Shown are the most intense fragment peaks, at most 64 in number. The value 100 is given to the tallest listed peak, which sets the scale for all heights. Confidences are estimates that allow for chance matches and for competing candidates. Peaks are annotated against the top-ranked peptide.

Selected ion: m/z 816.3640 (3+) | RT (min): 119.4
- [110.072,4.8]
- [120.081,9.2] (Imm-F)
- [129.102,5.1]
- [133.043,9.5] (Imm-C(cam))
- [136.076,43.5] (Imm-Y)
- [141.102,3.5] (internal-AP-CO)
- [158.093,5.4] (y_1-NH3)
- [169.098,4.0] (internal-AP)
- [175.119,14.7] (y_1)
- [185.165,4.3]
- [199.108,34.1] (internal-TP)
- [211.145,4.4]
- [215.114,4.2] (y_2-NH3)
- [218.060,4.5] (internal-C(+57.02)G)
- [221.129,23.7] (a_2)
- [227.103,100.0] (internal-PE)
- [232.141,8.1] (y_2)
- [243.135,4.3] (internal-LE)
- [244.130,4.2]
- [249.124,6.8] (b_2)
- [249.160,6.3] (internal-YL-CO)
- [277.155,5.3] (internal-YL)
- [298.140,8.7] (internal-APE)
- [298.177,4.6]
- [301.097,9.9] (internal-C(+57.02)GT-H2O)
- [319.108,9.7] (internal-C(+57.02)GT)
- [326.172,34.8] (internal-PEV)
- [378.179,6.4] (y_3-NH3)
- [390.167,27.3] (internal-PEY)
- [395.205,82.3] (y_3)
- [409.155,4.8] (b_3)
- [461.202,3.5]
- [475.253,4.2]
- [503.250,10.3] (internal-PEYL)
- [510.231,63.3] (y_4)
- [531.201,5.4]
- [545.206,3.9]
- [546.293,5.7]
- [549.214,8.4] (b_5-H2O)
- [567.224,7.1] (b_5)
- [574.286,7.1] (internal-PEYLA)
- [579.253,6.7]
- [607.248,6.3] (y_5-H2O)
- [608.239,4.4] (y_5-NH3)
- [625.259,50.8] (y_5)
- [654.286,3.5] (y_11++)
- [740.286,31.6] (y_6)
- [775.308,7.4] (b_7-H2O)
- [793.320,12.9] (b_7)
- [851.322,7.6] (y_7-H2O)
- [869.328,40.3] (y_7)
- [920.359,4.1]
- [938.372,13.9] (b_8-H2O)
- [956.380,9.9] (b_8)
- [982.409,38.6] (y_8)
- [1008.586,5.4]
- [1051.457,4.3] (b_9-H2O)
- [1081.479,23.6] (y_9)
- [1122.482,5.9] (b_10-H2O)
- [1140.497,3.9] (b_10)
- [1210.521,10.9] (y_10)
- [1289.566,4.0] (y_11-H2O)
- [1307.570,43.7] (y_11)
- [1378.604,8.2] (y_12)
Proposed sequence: TFC(+57.02)GTPEYLAPEVLEDN(+0.98)DYGR (confidence 99%)
PTMs: carbamidomethylation on C3 and deamidation on N17; Chemical formula: C107H155N25O39S; Matched intensity: 93%; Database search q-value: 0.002; Order taken from the database: T1-F2, G4-T5, P6-E7

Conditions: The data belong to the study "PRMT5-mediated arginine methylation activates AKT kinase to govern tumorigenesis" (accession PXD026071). The sample was prepared from Homo sapiens. Recorded for this sample: strain: HEK293T; material: cells; genotype: HA-AKT1 overexpression; time: 48 h post transfection; extract: HA immunoprecipitation, AKT1 gel band. Proteolysis: trypsin. Mass spectrometer: Orbitrap Fusion Lumos. Fragmentation method: HCD.